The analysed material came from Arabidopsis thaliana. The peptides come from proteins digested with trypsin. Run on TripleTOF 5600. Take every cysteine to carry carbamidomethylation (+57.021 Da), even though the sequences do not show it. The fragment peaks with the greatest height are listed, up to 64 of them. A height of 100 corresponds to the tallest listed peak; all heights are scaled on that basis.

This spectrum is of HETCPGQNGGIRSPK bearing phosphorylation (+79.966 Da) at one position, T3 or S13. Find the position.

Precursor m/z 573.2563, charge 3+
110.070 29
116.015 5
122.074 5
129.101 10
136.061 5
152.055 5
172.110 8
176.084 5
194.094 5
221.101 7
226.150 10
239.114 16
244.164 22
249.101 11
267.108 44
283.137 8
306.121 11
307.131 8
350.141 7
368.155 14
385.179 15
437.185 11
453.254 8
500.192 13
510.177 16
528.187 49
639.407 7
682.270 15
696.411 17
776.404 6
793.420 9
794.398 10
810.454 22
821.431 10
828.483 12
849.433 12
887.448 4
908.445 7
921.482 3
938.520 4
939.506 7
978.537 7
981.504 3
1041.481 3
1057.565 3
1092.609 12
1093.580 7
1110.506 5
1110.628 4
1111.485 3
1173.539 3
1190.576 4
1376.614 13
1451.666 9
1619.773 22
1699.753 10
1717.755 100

Supporting ion data: b3 at 368.155, b4 at 528.187 and b6 at 682.270. Fit: S13, not T3. The site is S13: HETCPGQNGGIRS[+79.9663]PK.

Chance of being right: 99%
Marked peaks: [(244.16, "y2"), (794.40, "y7"), (908.45, "y8"), (1190.58, "y11"), (1451.67, "y13"), (267.11, "b2"), (368.16, "b3"), (528.19, "b4"), (682.27, "b6"), (129.10, "y1-18"), (639.41, "y6-98"), (696.41, "y7-98"), (810.45, "y8-98"), (938.52, "y9-98"), (1092.61, "y11-98"), (1173.54, "y11-17"), (249.10, "b2-18"), (350.14, "b3-18"), (510.18, "b4-18"), (1376.61, "b13-98"), (239.11, "a2"), (500.19, "a4"), (1717.76, "precursor"), (110.07, "imm. H")]